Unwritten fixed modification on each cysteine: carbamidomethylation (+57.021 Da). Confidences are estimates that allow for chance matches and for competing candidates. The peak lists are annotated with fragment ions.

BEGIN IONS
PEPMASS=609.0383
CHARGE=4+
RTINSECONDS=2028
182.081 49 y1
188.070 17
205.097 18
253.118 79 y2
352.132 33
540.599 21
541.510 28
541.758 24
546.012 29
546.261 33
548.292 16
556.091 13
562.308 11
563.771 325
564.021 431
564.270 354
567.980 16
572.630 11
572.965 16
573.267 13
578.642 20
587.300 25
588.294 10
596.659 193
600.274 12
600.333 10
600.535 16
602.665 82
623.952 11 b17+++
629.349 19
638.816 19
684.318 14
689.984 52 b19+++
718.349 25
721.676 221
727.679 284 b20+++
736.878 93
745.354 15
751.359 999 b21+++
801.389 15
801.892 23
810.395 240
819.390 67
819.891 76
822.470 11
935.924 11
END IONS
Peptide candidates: {"TSGRHDVAEVEKPDCTSPTIAY": 0.60, "another sequence or form": 0.40}
Precursor neutral mass: 2432.124 Da

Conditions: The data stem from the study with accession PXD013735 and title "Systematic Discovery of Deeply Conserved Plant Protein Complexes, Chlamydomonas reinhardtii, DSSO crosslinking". The sample derives from Chlamydomonas reinhardtii. The sample: run type: fraction series; strain: UTEX 90; material: whole-cell native extract; treatment: DSSO crosslinking (0.5 mM, 1 hour); extract: size exclusion chromatography fraction of native extract; fraction: SEC fraction 10. Digestion protease: chymotrypsin. Mass spectrometer: Orbitrap Fusion Lumos. Fragmentation method: CID.